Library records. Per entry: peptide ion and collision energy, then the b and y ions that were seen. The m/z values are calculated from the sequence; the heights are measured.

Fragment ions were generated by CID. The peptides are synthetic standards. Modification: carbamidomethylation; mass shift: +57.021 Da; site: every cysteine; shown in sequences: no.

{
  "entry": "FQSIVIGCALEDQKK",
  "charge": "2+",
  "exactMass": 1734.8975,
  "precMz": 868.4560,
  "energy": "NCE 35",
  "mzs": [275.208, 276.134, 363.166, 403.266, 416.232, 476.250, 496.247, 518.293, 524.758, 575.319, 581.300, 630.834, 647.336, 687.376, 688.403, 730.893, 745.424, 760.420, 794.922, 795.403, 831.457, 905.455, 976.492, 991.488, 1048.509, 1089.576, 1161.593, 1218.619, 1260.662, 1333.646, 1373.746, 1460.778, 1461.704, 1588.836, 1589.799],
  "intensities": [11, 71, 34, 61, 3, 21, 7, 90, 17, 42, 35, 37, 97, 62, 32, 320, 15, 84, 18, 12, 93, 13, 22, 135, 999, 23, 656, 31, 404, 73, 58, 148, 93, 3, 24],
  "ann": ["y2", "b2", "b3", "y3", "y7++", "b4", "y8++", "y4", "y9++", "b5", "y10++", "y11++", "y5", "y12++", "b6", "y13++", "b7", "y6", "y14++", "b14++", "y7", "b8", "b9", "y8", "y9", "b10", "y10", "b11", "y11", "b12", "y12", "y13", "b13", "y14", "b14"]
}

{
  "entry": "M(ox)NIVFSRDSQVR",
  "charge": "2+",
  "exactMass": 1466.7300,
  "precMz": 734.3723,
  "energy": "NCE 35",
  "mzs": [262.086, 274.187, 375.170, 402.246, 424.223, 474.238, 489.278, 490.237, 497.757, 533.753, 547.291, 597.782, 603.833, 604.305, 621.307, 647.316, 708.339, 760.406, 847.438, 864.440, 979.467, 994.506, 1066.499, 1093.575, 1194.557, 1206.659, 1293.626, 1320.702],
  "intensities": [35, 21, 100, 25, 15, 52, 999, 145, 56, 17, 41, 32, 131, 100, 87, 64, 33, 20, 30, 36, 680, 29, 23, 19, 23, 18, 158, 21],
  "ann": ["b2", "y2", "b3", "y3", "y7++", "b4", "y4", "b8++", "y8++", "b9++", "y9++", "b10++", "y10++", "y5", "b5", "b11++", "b6", "y6", "y7", "b7", "b8", "y8", "b9", "y9", "b10", "y10", "b11", "y11"]
}

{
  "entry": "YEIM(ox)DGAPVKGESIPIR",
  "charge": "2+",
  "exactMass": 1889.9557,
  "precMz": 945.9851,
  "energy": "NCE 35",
  "mzs": [288.203, 293.113, 385.256, 406.197, 450.269, 498.340, 548.330, 553.233, 585.372, 589.282, 612.359, 668.260, 669.872, 697.319, 714.414, 725.281, 743.390, 771.436, 796.318, 799.932, 864.453, 893.371, 899.531, 992.439, 998.599, 1095.652, 1120.534, 1166.689, 1177.556, 1223.711, 1306.598, 1338.738, 1393.630, 1485.773, 1506.714, 1598.857, 1603.767, 1716.851, 1727.900],
  "intensities": [2, 43, 141, 36, 13, 32, 51, 19, 150, 5, 101, 100, 44, 11, 55, 13, 109, 351, 70, 258, 26, 14, 210, 38, 23, 999, 9, 77, 17, 554, 68, 122, 12, 26, 66, 5, 2, 22, 1],
  "ann": ["y2", "b2", "y3", "b3", "y8++", "y4", "y10++", "b4", "y5", "b11++", "y12++", "b5", "y13++", "b13++", "y6", "b6", "y14++", "y7", "b7", "y15++", "y16++", "b8", "y8", "b9", "y9", "y10", "b10", "y11", "b11", "y12", "b12", "y13", "b13", "y14", "b14", "y15", "b15", "b16", "y16"]
}

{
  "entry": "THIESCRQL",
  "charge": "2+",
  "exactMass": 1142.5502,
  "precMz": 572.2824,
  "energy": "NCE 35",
  "mzs": [239.114, 241.124, 260.160, 332.166, 352.198, 416.262, 442.706, 453.229, 481.241, 506.735, 521.759, 576.292, 663.324, 728.303, 792.367, 884.404, 905.451, 1012.463, 1042.510],
  "intensities": [593, 1, 8, 1, 417, 41, 27, 13, 134, 370, 254, 11, 291, 20, 705, 40, 999, 1, 1],
  "ann": ["b2", "b4++", "y2", "y5++", "b3", "y3", "b7++", "y7++", "b4", "b8++", "y8++", "y4", "y5", "b6", "y6", "b7", "y7", "b8", "y8"]
}

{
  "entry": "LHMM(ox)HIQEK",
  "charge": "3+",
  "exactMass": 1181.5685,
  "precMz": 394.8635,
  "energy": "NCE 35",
  "mzs": [147.113, 251.150, 259.153, 265.117, 276.155, 327.682, 333.646, 390.188, 401.200, 404.214, 466.720, 517.298, 518.739, 529.226, 535.250, 654.357, 666.285, 779.369, 801.392, 907.428],
  "intensities": [77, 346, 43, 11, 45, 66, 203, 34, 36, 47, 999, 163, 396, 50, 730, 48, 94, 14, 5, 3],
  "ann": ["y1", "b2", "y4++", "b4++", "y2", "y5++", "b5++", "b6++", "y6++", "y3", "y7++", "y4", "b8++", "b4", "y8++", "y5", "b5", "b6", "y6", "b7"]
}